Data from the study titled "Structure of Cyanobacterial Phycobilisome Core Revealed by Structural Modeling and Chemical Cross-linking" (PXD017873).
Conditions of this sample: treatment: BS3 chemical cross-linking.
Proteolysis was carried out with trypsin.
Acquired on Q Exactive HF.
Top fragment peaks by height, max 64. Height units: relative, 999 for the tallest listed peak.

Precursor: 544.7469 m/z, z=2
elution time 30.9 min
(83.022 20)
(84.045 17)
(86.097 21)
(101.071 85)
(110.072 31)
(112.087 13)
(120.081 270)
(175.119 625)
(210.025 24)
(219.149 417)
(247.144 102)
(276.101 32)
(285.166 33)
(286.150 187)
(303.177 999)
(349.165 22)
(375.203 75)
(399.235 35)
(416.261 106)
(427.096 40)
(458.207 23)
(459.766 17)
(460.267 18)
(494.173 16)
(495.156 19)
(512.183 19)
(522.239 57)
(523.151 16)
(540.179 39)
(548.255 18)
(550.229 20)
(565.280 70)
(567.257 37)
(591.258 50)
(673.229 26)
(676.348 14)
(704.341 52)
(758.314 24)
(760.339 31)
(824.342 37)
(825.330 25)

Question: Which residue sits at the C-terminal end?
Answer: Residue: arginine (R).

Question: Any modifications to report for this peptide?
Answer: Yes, specifically oxidation on M4 and trioxidation on C5.

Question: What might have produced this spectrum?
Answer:
#1 FVQM[Oxidation]C[Trioxidation]IQR: 0.90

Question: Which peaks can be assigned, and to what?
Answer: Imm-Q-NH3 84.05; Imm-L/I 86.10; Imm-Q 101.07; Imm-R-NH3 112.09; Imm-F 120.08; y1 175.12; a2 219.15; b2 247.14; int(QM[Oxidation]) 276.10; y2-H2O 285.17; y2-NH3 286.15; y2 303.18; b3 375.20; y3-NH3 399.24; y3 416.26; int(QM[Oxidation]C[Trioxidation]) 427.10; b4 522.24; int(QM[Oxidation]C[Trioxidation]I) 540.18; y4-NH3 550.23; y4 567.26; b5 673.23; y6-NH3 825.33

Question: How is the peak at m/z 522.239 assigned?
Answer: It is b4 at m/z 522.239: the first 4 residues (FVQM), charge 1+.

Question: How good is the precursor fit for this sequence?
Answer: Taking 544.7468 as the calculated m/z, the error equals +0.2 ppm.

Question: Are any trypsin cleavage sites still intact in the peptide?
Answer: It has none.

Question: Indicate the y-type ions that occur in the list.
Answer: y1, y2, y3 and y4.